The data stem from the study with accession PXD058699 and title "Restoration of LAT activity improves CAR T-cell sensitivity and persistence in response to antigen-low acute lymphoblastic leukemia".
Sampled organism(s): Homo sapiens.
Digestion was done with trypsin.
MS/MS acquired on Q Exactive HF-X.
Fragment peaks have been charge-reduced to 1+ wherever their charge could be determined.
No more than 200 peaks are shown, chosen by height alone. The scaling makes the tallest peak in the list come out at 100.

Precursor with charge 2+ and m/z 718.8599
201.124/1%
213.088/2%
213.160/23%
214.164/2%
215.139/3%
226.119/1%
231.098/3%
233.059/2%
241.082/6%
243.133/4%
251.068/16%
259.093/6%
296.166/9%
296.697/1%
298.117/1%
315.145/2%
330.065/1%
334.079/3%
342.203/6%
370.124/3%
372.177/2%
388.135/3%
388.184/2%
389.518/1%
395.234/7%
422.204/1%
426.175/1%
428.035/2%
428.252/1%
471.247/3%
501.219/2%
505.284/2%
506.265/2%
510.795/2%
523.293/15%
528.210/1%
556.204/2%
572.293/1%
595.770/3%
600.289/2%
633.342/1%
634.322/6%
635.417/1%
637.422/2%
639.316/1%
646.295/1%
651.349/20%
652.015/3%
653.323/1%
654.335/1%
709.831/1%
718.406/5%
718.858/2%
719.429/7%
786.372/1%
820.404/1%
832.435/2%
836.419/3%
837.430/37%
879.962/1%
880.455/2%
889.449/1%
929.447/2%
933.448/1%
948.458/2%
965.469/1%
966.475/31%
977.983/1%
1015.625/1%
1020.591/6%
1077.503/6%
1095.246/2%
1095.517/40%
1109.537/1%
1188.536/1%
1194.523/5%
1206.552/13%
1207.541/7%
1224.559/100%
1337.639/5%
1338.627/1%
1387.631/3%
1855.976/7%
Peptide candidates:
* VIEEEWQQVDR(+6.02)	confident
Mods: a heavy SILAC label on R11
Chemical formula: C56[13C]6H95N17O22
Monoisotopic mass: 1435.7039 Da
Mass error: +0.9 ppm
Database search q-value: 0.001
Protein match: Lamina-associated polypeptide 2, isoform alpha (TMPO, P42166)
Residues: 501-511
Measured neutral mass: 1435.705 Da
Residues the ladder does not order: D10-R11
Peak identities: 213.16 -> b2, 214.16 -> b2 isotope, 215.14 -> internal IE-CO, 231.10 -> internal EE-CO, 241.08 -> internal EE-H2O, 243.13 -> internal IE, 259.09 -> internal EE, 296.17 -> y2, 315.15 -> internal WQ, 342.20 -> b3, 370.12 -> internal EEE-H2O, 372.18 -> internal IEE, 388.14 -> internal EEE, 395.23 -> y3, 471.25 -> b4, 501.22 -> internal IEEE, 505.28 -> y4-H2O, 506.27 -> y4-NH3, 523.29 -> y4, 572.29 -> a5, 600.29 -> b5, 633.34 -> y5-H2O, 634.32 -> y5-NH3, 651.35 -> y5, 718.86 -> parent++, 786.37 -> b6, 820.40 -> y6-NH3, 837.43 -> y6, 948.46 -> y7-H2O, 966.48 -> y7, 1077.50 -> y8-H2O, 1095.52 -> y8, 1206.55 -> y9-H2O, 1207.54 -> y9-NH3, 1224.56 -> y9, 1337.64 -> y10